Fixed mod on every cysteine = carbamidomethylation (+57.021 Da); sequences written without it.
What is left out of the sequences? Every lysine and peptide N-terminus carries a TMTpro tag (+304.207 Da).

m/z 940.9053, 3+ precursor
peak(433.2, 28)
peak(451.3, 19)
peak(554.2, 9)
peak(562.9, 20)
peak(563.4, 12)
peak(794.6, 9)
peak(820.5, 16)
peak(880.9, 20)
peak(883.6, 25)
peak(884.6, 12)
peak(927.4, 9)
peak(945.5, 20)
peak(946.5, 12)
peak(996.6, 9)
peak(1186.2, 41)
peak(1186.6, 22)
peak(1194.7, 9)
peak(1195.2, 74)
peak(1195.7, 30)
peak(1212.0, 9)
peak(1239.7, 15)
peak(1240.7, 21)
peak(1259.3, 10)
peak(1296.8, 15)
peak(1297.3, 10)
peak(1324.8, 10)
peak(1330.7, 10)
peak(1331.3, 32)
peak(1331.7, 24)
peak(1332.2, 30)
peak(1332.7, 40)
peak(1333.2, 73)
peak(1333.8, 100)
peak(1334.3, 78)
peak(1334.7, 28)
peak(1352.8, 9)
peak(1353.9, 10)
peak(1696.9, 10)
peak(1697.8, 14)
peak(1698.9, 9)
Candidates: {"GAPGTGSLPLEALLDQLKK": "90%"}
Theoretical neutral mass: 2819.6942 Da
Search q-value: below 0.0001
Protein match: Hydroxypyruvate isomerase (KY5_6539c, A0A291QJ56)
Residues: 228-246
Residues whose order the peaks leave open: P3-L8, P9-L13
Identified fragments:
peak(433.2, 28) b2
peak(451.3, 19) y1
peak(554.2, 9) n/a
peak(562.9, 20) y4^2
peak(563.4, 12) n/a
peak(794.6, 9) n/a
peak(820.5, 16) y18^3
peak(880.9, 20) n/a
peak(883.6, 25) y2
peak(884.6, 12) y2 13C
peak(927.4, 9) b8-H2O
peak(945.5, 20) b8
peak(946.5, 12) b8 13C
peak(996.6, 9) y3
peak(1186.2, 41) b18^2
peak(1186.6, 22) n/a
peak(1194.7, 9) n/a
peak(1195.2, 74) y17^2
peak(1195.7, 30) n/a
peak(1212.0, 9) n/a
peak(1239.7, 15) y5
peak(1240.7, 21) n/a
peak(1259.3, 10) n/a
peak(1296.8, 15) n/a
peak(1297.3, 10) n/a
peak(1324.8, 10) n/a
peak(1330.7, 10) n/a
peak(1331.3, 32) n/a
peak(1331.7, 24) n/a
peak(1332.2, 30) n/a
peak(1332.7, 40) n/a
peak(1333.2, 73) n/a
peak(1333.8, 100) n/a
peak(1334.3, 78) n/a
peak(1334.7, 28) n/a
peak(1352.8, 9) y6
peak(1353.9, 10) n/a
peak(1696.9, 10) b15
peak(1697.8, 14) n/a
peak(1698.9, 9) n/a

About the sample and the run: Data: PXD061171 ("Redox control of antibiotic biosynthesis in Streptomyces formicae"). Material from Streptomyces formicae was analysed. Sample details: material: whole-cell biomass; medium: SFM agar; time: 5 days growth. Enzyme: trypsin. MS instrument: Orbitrap Eclipse | fragmentation: CID. Fragment masses are of low resolution, good to about 0.5 m/z.